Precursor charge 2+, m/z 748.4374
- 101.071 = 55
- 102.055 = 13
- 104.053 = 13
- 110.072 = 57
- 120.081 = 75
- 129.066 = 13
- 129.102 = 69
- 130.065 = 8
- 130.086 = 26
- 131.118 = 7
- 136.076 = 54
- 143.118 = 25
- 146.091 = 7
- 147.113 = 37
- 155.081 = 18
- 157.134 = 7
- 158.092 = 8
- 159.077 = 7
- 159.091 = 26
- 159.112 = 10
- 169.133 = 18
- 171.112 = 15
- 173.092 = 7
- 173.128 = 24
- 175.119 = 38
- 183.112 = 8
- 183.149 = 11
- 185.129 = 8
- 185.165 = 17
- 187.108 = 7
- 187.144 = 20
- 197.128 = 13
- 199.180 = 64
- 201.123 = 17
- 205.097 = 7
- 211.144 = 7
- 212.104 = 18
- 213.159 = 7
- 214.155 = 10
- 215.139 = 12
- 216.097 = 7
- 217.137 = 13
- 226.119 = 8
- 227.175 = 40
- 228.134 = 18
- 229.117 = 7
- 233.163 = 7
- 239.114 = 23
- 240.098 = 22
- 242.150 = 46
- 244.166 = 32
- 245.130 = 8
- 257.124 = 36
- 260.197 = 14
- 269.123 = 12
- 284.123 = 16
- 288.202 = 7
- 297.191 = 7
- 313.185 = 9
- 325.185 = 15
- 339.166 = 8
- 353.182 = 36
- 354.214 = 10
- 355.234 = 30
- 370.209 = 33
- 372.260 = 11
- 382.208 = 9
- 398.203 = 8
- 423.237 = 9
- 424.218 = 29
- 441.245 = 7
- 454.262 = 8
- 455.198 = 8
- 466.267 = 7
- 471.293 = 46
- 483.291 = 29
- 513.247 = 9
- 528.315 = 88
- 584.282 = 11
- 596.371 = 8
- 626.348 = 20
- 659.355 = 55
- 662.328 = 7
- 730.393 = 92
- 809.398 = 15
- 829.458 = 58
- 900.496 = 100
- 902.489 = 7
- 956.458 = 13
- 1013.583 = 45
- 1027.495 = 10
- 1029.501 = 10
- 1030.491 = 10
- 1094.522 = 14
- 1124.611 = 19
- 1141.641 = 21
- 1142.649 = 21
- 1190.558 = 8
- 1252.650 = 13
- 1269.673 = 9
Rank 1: ILQQLAVAMGPNIK - 99%
PTMs: none
Mass error: +0.7 ppm
Explained intensity: 50%
Cleavages seen: 11 of 13
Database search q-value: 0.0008
From protein: Cytoskeleton-associated protein 5 (CKAP5, Q14008)
Protein positions: 923-936
Species: Homo sapiens
Observed mass: 1494.860 Da
Residues the ladder does not order: P11-N12
Assigned peaks: 101.071 is imm Q; 104.053 is imm M; 129.102 is y1-H2O; 130.086 is y1-NH3; 147.113 is y1; 199.180 is a2; 227.175 is b2; 242.150 is internal AVA; 260.197 is y2; 269.123 is internal GPN; 313.185 is internal QLA; 325.185 is internal PNI; 355.234 is b3; 370.209 is internal LQQ; 382.208 is internal GPNI; 441.245 is internal QQLA; 454.262 is y4-NH3; 466.267 is b4-NH3; 471.293 is y4; 483.291 is b4; 528.315 is y5; 596.371 is b5; 659.355 is y6; 730.393 is y7; 829.458 is y8; 900.496 is y9; 1013.583 is y10; 1124.611 is y11-NH3; 1141.641 is y11; 1142.649 is y11+i

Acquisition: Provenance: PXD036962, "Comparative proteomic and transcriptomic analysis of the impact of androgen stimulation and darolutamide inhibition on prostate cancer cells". Sampled organism(s): Homo sapiens. Recorded for this sample: strain: VCaP; material: prostate cancer cell line. The protease used was trypsin. Instrument: Q Exactive Plus (fragmentation by HCD).